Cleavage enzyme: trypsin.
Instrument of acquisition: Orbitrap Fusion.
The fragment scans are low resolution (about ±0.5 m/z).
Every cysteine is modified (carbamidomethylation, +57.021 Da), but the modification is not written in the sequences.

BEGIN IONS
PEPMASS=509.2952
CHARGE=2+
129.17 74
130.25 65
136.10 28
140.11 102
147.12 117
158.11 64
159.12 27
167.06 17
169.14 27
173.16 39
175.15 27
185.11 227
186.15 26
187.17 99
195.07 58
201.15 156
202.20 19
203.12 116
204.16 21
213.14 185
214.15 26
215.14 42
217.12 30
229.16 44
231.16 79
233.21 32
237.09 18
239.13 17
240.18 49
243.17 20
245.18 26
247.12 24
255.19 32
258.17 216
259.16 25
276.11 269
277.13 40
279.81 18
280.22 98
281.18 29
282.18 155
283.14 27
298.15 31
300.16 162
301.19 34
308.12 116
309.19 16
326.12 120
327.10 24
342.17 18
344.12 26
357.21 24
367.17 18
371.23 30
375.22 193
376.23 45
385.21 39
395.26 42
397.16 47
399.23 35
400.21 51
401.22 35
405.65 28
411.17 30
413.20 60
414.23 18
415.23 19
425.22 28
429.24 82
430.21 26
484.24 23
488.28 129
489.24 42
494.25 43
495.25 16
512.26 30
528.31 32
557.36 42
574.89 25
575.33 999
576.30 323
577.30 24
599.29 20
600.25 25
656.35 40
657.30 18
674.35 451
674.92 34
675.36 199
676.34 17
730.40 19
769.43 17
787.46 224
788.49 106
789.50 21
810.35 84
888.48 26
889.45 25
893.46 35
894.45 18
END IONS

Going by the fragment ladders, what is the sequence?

For precursor m/z 509.2952 and charge 2+: neutral mass 1016.576 Da.

Starting from water plus a proton (19.018), the y series reads from the C-terminus:
y1 147.12: +128.10 = K/Q
y2 276.11: +128.99 = E
y3 375.22: +99.11 = V
y4 488.28: +113.06 = L/I
y5 575.33: +87.05 = S
y6 674.35: +99.02 = V
y7 787.46: +113.11 = L/I
y8 888.48: +101.02 = T
Delta (MH+ - last y): 129.10 = E

The b ions, taken from the N-terminus, build up from a proton (1.007):
b2 231.16: +230.15 = possibly D + D, or E + T, or M + V (order not shown)
b3 344.12: +112.96 = L/I

The match is the peptide ETLVSLVEK. Its calculated mass is 1016.575 Da. The mass differences alone cannot distinguish L from I or K from Q.

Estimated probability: 0.99
Fragment ions: 147.12 (y(1)) | 276.11 (y(2)) | 375.22 (y(3)) | 488.28 (y(4)) | 575.33 (y(5)) | 674.35 (y(6)) | 787.46 (y(7)) | 888.48 (y(8)) | 231.16 (b(2)) | 344.12 (b(3)) | 258.17 (y(2)-H2O) | 357.21 (y(3)-H2O) | 557.36 (y(5)-H2O) | 656.35 (y(6)-H2O) | 213.14 (b(2)-H2O) | 326.12 (b(3)-H2O) | 425.22 (b(4)-H2O) | 512.26 (b(5)-H2O) | 203.12 (a(2)) | 376.23 (y(3) isotope) | 489.24 (y(4) isotope) | 576.30 (y(5) isotope) | 788.49 (y(7) isotope)